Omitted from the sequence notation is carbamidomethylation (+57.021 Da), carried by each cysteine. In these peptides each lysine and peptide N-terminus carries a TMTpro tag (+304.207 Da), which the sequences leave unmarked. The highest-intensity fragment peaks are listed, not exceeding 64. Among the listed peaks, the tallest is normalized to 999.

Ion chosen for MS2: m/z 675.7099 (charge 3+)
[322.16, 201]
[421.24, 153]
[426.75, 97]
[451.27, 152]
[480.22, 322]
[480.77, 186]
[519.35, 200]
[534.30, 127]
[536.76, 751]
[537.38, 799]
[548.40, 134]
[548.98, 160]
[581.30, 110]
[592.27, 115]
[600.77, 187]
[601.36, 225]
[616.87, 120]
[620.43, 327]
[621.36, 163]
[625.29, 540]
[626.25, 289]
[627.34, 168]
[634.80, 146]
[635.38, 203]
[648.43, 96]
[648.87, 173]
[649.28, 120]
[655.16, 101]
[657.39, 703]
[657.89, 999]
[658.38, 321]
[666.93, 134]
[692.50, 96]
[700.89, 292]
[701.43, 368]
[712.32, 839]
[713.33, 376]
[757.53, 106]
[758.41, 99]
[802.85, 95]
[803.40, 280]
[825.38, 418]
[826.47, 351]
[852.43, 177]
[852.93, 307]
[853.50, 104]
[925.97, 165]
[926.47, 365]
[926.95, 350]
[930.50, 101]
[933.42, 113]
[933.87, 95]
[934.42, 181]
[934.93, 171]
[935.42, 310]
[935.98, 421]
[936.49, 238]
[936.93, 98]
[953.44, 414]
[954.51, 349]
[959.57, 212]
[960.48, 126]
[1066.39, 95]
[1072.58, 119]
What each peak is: 322.16: y2; 421.24: y3; 625.29: y5; 712.32: y6; 825.38: y7; 953.44: y8; 519.35: b2; 620.43: b3; 959.57: b7; 1072.58: b8; 536.76: b8++; 600.77: b9++; 657.39: b10++; 700.89: b11++; 802.85: b13++; 852.93: b14++; 926.47: b15++; 648.43: b10-H2O++; 621.36: b3 13C; 713.33: y6 13C; 960.48: b7 13C
Possible sequences:
- TLTGPGQLQLSGM[Oxidation]VFR [very strong]
Modifications: oxidation on M13 | Elemental formula: C83[13C]7H150N22[15N]2O26S | Error: +1.4 ppm | Cleavages seen: 10 of 15 | Protein: Tat pathway signal sequence domain protein (KY5_6312, A0A291QHP4) | Organism: Streptomyces formicae | Stretches of unproven order: T1-L2, G4-Q7, G12-M13

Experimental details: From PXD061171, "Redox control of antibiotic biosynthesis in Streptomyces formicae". Species sampled: Streptomyces formicae. Sample conditions: material: whole-cell biomass; medium: SFM agar; time: 5 days growth. The digest was prepared with trypsin. Note that the data were acquired on Orbitrap Eclipse with CID fragmentation. Fragment tolerance: 0.5 m/z.